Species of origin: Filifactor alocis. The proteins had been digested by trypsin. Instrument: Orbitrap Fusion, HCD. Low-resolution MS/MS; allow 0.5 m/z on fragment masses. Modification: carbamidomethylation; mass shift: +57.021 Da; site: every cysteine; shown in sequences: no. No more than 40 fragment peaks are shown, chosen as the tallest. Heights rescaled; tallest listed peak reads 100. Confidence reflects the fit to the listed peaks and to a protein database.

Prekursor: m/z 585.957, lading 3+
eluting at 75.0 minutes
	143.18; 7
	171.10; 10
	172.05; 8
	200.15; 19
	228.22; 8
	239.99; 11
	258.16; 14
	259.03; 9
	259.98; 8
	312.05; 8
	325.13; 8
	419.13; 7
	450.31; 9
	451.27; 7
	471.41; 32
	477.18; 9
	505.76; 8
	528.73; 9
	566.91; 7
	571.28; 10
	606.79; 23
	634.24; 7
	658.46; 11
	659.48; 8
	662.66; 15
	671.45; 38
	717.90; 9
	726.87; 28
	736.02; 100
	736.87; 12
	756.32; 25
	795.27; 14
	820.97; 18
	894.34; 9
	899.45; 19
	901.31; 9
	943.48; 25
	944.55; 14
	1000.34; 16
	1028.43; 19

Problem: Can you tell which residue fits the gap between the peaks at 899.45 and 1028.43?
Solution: A difference of 128.98 is observed; it matches glutamate (E), residue mass 129.04.

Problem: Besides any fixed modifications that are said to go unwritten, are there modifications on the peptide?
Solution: The answer is no.

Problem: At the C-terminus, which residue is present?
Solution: It is lysine (K).

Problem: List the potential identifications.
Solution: DGIEEALEHQYPNLK, 99%

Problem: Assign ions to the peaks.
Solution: {"258.16": "a3", "450.31": "y7^2", "471.41": "y4", "505.76": "y8-18^2", "528.73": "y13^3", "571.28": "y9^2", "606.79": "y10^2", "671.45": "y11^2", "726.87": "y12-18^2", "736.02": "y12^2", "820.97": "y14^2", "899.45": "y7", "1028.43": "y8"}

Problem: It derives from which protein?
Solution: Uncharacterized protein (HMPREF0389_01345, D6GTA7), residues 45 to 59.